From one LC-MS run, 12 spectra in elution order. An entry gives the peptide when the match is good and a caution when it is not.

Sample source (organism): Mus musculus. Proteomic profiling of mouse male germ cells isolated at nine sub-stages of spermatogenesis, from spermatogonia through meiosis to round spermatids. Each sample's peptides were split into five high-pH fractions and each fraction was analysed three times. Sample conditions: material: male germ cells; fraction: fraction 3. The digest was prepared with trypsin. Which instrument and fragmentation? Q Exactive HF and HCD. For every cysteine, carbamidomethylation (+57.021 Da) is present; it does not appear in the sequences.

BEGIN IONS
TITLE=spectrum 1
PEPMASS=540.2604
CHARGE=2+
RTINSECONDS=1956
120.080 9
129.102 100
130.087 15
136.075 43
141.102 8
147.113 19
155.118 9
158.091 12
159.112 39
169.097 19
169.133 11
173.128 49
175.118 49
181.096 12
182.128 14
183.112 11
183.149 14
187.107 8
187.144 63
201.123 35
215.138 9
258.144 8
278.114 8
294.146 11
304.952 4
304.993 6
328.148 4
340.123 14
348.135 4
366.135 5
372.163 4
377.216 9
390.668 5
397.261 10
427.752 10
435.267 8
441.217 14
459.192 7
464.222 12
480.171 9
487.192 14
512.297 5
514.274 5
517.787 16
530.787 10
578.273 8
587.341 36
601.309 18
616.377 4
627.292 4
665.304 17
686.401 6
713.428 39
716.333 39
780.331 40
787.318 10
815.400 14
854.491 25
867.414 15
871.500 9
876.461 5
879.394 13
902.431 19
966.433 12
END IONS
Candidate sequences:
* LSVN[Deamidated]SHFM[Oxidation]K, probability 99%
Modified residues: deamidation on N4 and oxidation on M8; Elemental formula: C47H74N12O15S
Assigned peaks: 147.113 y1, 294.146 y2, 441.217 y3, 578.273 y4, 665.304 y5, 780.331 y6, 390.668 y6(2+), 879.394 y7, 966.433 y8, 201.123 b2, 129.102 y1-H2O, 130.087 y1-NH3, 377.216 y3-CH4SO, 514.274 y4-CH4SO, 601.309 y5-CH4SO, 716.333 y6-CH4SO, 815.400 y7-CH4SO, 902.431 y8-CH4SO, 183.112 b2-H2O, 173.128 a2, 340.123 internal-N[Deamidated]SH, 372.163 internal-SHF, 487.192 internal-N[Deamidated]SHF, 120.080 immonium F

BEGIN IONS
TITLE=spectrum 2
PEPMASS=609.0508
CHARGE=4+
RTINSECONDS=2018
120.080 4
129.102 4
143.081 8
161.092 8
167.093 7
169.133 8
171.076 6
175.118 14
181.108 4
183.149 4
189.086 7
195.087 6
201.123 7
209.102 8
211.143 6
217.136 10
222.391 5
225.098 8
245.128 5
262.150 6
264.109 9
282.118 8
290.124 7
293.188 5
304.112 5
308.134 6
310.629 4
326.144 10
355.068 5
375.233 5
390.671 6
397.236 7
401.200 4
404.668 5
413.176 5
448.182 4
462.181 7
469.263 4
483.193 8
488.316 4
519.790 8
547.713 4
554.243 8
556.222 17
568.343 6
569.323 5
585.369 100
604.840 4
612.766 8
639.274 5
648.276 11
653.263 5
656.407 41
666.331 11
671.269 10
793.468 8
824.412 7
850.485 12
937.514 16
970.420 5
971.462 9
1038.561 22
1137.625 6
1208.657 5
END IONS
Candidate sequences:
* STHSGSNHSTDIAVTSGHAPLLSR at M+1, probability 99%
Modified residues: none; Elemental formula: C100H162N34O37
Assigned peaks: 175.118 y1, 262.150 y2, 375.233 y3, 488.316 y4, 585.369 y5, 293.188 y5(2+), 656.407 y6, 793.468 y7, 397.236 y7(2+), 850.485 y8, 937.514 y9, 469.263 y9(2+), 1038.561 y10, 519.790 y10(2+), 1137.625 y11, 569.323 y11(2+), 1208.657 y12, 604.840 y12(2+), 189.086 b2, 326.144 b3, 413.176 b4, 671.269 b7, 404.668 b8(2+), 448.182 b9(2+), 556.222 b11(2+), 612.766 b12(2+), 648.276 b13(2+), 568.343 y5-NH3, 171.076 b2-H2O, 308.134 b3-H2O, 653.263 b7-H2O, 547.713 b11-NH3(2+), 639.274 b13-H2O(2+), 161.092 a2, 167.093 internal-GH-CO, 181.108 internal-HA-CO, 183.149 internal-PL-CO, 195.087 internal-GH, 201.123 internal-VT, 209.102 internal-HA, 211.143 internal-PL, 225.098 internal-HS, 264.109 internal-HSG-H2O, 282.118 internal-HSG, 304.112 internal-STD, 401.200 internal-TDIA

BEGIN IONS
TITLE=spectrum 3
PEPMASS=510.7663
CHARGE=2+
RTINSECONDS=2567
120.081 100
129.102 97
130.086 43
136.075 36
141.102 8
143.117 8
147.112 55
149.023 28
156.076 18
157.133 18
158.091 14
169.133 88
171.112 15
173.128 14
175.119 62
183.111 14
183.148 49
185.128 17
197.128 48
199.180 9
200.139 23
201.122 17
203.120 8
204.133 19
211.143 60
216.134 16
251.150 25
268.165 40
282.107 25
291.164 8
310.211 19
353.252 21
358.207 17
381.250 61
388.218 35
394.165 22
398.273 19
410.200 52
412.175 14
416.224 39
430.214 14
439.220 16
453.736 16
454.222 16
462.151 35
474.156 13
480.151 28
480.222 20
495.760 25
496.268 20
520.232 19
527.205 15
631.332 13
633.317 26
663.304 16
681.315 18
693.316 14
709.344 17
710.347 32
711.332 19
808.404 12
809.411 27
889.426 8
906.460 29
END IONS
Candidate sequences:
* LPVALDPGSK with an aluminium ion in place of three protons (+23.958 Da); the site is not settled, probability 90%
Assigned peaks: 147.112 y1, 291.164 y3, 388.218 y4, 527.205 y5, 711.332 y7, 454.222 y9(2+), 211.143 b2, 310.211 b3, 381.250 b4, 633.317 b6, 129.102 y1-H2O, 130.086 y1-NH3, 216.134 y2-H2O, 693.316 y7-H2O, 889.426 y9-H2O, 183.148 a2, 353.252 a4, 268.165 internal-PVA, 520.232 internal-PVALD[Cation:Al]

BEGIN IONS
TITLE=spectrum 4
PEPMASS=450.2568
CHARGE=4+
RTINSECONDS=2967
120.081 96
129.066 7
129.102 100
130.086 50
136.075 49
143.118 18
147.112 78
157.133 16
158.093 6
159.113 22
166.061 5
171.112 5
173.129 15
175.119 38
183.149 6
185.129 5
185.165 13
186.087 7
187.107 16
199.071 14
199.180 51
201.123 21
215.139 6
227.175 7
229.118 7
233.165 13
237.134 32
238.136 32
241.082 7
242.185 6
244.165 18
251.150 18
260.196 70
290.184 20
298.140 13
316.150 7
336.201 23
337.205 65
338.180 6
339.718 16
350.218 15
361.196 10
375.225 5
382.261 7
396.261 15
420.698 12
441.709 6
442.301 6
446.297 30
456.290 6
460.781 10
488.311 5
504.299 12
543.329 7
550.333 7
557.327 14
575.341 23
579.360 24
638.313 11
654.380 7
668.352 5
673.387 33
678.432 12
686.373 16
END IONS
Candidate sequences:
* KTVLHVLESSQESVLK at M+1, probability 99%
Modified residues: none; Elemental formula: C79H137N21O26
Assigned peaks: 147.112 y1, 260.196 y2, 446.297 y4, 575.341 y5, 442.301 b4, 579.360 b5, 290.184 b5(2+), 678.432 b6, 339.718 b6(2+), 396.261 b7(2+), 460.781 b8(2+), 504.299 b9(2+), 129.102 y1-H2O, 130.086 y1-NH3, 242.185 y2-H2O, 215.139 y4-NH3(2+), 557.327 y5-H2O, 686.373 y6-NH3, 298.140 internal-ESV-H2O, 316.150 internal-ESV, 350.218 internal-VLH

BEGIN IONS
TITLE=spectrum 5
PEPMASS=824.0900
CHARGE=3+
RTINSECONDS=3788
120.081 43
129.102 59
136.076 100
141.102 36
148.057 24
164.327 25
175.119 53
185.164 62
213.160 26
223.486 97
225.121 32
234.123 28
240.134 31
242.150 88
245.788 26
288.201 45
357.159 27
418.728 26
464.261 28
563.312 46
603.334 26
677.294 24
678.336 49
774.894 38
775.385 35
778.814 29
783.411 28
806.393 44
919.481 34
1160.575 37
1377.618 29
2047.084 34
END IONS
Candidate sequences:
* LQIQFQHLQANETLQN[Deamidated]STLSR, probability 90%
Modified residues: deamidation on N16; Elemental formula: C106H172N32O36
Assigned peaks: 175.119 y1, 563.312 y5, 678.336 y6, 806.393 y7, 919.481 y8, 242.150 b2, 225.121 b2-NH3, 120.081 immonium F

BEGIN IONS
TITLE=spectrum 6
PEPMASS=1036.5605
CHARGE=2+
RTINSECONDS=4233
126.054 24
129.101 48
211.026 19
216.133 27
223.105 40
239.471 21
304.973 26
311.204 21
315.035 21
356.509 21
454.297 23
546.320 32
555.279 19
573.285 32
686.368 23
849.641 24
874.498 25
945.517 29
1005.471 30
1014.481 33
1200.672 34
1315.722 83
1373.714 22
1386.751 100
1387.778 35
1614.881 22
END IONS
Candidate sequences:
* SKLEDIAN[Deamidated]AALAASAVTQVAK, probability 90%
Modified residues: deamidation on N8; Elemental formula: C89H154N24O32
Assigned peaks: 546.320 y5, 874.498 y9, 1200.672 y13, 1315.722 y14, 1386.751 y15, 1614.881 y17, 216.133 b2, 573.285 b5, 686.368 b6, 129.101 y1-H2O, 311.204 b3-H2O, 555.279 b5-H2O

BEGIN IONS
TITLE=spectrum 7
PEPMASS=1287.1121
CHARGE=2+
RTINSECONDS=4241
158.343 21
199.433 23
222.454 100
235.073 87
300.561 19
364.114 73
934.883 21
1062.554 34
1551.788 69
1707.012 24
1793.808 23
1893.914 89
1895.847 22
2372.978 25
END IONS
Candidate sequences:
* M[Oxidation]SEITTPSSAPYTQPLSSNEIFR at M+1, probability 60%
* something else, probability 40%
Assigned peaks: 1062.554 y9, 1551.788 y13, 1893.914 y17, 235.073 b2, 364.114 b3

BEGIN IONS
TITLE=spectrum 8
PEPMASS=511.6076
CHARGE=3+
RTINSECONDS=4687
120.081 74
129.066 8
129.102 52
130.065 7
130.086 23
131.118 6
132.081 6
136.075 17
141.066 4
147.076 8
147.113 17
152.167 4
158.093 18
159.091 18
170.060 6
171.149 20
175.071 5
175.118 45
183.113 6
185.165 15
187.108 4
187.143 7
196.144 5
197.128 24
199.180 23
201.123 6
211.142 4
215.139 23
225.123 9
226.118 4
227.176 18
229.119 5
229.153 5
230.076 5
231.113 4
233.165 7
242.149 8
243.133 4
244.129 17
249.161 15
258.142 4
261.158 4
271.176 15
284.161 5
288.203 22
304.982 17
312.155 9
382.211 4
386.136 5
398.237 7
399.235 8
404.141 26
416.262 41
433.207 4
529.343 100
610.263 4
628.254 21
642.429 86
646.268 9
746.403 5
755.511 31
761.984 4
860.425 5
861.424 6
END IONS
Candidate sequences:
* ELSSNDMLLLQLR at M+1, probability 99%
Modified residues: none; Elemental formula: C65H114N18O22S
Assigned peaks: 175.118 y1, 288.203 y2, 416.262 y3, 529.343 y4, 642.429 y5, 755.511 y6, 243.133 b2, 646.268 b6, 158.093 y1-NH3, 271.176 y2-NH3, 399.235 y3-NH3, 225.123 b2-H2O, 312.155 b3-H2O, 628.254 b6-H2O, 215.139 a2, 147.076 internal-SS-CO, 175.071 internal-SS, 183.113 internal-LS-H2O, 199.180 internal-LL-CO, 201.123 internal-LS, 227.176 internal-LL, 230.076 internal-ND, 242.149 internal-LQ, 404.141 internal-SSND

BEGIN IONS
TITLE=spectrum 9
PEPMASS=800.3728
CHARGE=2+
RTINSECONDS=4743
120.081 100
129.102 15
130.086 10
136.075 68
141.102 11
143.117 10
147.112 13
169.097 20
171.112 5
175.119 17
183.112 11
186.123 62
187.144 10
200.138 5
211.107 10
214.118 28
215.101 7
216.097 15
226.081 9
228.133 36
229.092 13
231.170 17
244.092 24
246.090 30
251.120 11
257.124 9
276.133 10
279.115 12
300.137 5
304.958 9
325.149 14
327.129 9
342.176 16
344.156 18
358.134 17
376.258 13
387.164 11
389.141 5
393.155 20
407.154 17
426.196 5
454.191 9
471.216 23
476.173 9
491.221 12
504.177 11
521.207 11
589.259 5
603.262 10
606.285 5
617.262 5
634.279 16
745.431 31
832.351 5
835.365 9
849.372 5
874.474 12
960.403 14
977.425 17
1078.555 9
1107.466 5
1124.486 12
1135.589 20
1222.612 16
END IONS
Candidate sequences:
* LNNEYSQQFMNVL, probability 99%
Modified residues: none; Elemental formula: C70H106N18O23S
Assigned peaks: 231.170 y2, 228.133 b2, 342.176 b3, 471.216 b4, 634.279 b5, 849.372 b7, 977.425 b8, 1124.486 b9, 606.285 y5-NH3, 211.107 b2-NH3, 325.149 b3-NH3, 454.191 b4-NH3, 617.262 b5-NH3, 832.351 b7-NH3, 960.403 b8-NH3, 1107.466 b9-NH3, 200.138 a2, 344.156 internal-SQQ, 358.134 internal-NNE, 389.141 internal-NEY-H2O, 393.155 internal-FMN, 407.154 internal-NEY, 491.221 internal-SQQF, 120.081 immonium F, 136.075 immonium Y

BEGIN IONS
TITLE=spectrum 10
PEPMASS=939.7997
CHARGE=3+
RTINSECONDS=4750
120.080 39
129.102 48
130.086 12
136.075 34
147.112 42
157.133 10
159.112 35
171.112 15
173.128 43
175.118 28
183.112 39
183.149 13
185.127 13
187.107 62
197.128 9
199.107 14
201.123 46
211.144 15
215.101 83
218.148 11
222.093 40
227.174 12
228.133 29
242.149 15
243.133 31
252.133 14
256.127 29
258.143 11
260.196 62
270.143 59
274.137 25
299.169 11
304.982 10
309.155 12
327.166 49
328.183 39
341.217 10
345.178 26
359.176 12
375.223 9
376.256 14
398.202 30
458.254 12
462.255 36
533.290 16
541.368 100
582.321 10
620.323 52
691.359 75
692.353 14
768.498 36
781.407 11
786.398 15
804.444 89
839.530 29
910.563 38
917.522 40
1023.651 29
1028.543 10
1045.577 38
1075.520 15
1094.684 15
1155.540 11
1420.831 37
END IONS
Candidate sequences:
* ISSVALDSMHWQNDSVQIIASASDLK at M+2, probability 90%
Modified residues: none; Elemental formula: C121H195N33O42S
Assigned peaks: 147.112 y1, 260.196 y2, 375.223 y3, 462.255 y4, 533.290 y5, 620.323 y6, 691.359 y7, 804.444 y8, 917.522 y9, 1045.577 y10, 201.123 b2, 458.254 b5, 129.102 y1-H2O, 130.086 y1-NH3, 258.143 y5-H2O(2+), 786.398 y15-NH3(2+), 183.112 b2-H2O, 270.143 b3-H2O, 173.128 a2, 256.127 internal-SSV-H2O, 274.137 internal-SSV, 341.217 internal-VQI, 345.178 internal-SSVA

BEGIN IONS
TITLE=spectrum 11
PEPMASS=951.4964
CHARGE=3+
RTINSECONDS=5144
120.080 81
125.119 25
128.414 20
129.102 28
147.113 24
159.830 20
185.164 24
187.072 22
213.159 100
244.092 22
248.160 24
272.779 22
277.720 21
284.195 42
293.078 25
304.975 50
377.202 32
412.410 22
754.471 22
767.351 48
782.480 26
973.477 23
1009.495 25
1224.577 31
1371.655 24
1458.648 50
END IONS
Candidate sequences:
* VLALSQGLIAADQLSFTDLQNFEETK at M+1, probability 90%
Modified residues: none; Elemental formula: C127H203N31O43
Assigned peaks: 147.113 y1, 248.160 y2, 377.202 y3, 767.351 y6, 1224.577 y10, 1371.655 y11, 1458.648 y12, 213.159 b2, 284.195 b3, 782.480 b8, 129.102 y1-H2O, 185.164 a2, 187.072 internal-AD, 244.092 internal-DQ, 120.080 immonium F

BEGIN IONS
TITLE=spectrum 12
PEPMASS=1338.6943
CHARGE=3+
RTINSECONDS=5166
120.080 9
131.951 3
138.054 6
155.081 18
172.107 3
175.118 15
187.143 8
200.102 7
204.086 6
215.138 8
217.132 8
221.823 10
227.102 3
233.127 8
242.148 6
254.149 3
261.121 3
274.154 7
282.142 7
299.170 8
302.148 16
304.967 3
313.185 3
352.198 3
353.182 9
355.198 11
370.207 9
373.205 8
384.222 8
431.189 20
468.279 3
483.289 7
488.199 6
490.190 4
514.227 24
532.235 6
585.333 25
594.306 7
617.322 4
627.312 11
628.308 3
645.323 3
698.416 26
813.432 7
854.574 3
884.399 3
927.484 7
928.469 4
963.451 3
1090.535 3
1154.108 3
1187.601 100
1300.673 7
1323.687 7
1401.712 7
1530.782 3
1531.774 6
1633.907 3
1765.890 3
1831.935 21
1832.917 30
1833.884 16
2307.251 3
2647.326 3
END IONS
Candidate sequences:
* QAVALPEPSTSDGLPIEPDTTATSPSHETIDLLVQILR at M+2, probability 60%
* something else, probability 40%
Assigned peaks: 175.118 y1, 854.574 y7, 1633.907 y14, 1154.108 y21(2+), 1323.687 y24(2+), 200.102 b2, 299.170 b3, 370.207 b4, 483.289 b5, 282.142 b3-NH3, 352.198 b4-H2O, 353.182 b4-NH3, 172.107 a2